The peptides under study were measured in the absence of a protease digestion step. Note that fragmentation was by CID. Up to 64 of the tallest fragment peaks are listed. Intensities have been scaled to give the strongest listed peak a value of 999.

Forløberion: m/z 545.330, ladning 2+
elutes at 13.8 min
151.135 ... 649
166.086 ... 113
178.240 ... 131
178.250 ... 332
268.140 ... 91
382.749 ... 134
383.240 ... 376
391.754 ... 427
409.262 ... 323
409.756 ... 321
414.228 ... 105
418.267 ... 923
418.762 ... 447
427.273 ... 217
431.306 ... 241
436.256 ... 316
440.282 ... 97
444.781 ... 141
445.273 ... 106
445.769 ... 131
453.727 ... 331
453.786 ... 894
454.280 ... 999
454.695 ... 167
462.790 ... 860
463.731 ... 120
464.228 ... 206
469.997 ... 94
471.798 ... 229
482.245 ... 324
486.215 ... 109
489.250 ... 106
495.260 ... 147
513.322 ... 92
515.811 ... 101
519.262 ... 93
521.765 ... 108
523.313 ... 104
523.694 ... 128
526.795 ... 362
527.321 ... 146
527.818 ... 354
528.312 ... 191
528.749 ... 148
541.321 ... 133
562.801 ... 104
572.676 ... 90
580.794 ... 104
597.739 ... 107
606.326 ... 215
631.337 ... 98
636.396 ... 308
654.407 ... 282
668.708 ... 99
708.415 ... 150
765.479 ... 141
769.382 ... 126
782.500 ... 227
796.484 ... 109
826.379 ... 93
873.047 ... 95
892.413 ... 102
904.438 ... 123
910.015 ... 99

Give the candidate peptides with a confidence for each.
QRQKIKAAF, 0.99

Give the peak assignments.
166.086 -> y1; 268.140 -> b2-17; 382.749 -> b6-18^2; 383.240 -> b6-17^2; 391.754 -> b6^2; 418.267 -> b7-18^2; 418.762 -> b7-17^2; 427.273 -> b7^2; 436.256 -> y4; 453.786 -> b8-18^2; 454.280 -> b8-17^2; 462.790 -> b8^2; 513.322 -> a4; 523.313 -> b4-18; 541.321 -> b4; 636.396 -> b5-18; 654.407 -> b5; 765.479 -> b6-17; 782.500 -> b6

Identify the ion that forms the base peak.
The peak at m/z 454.280 is b8-17^2: the first 8 residues (QRQKIKAA), charge 2+ after loss of ammonia.

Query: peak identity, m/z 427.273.
The ion observed at m/z 427.273 is b7^2. It represents the first 7 residues (QRQKIKA), charge 2+.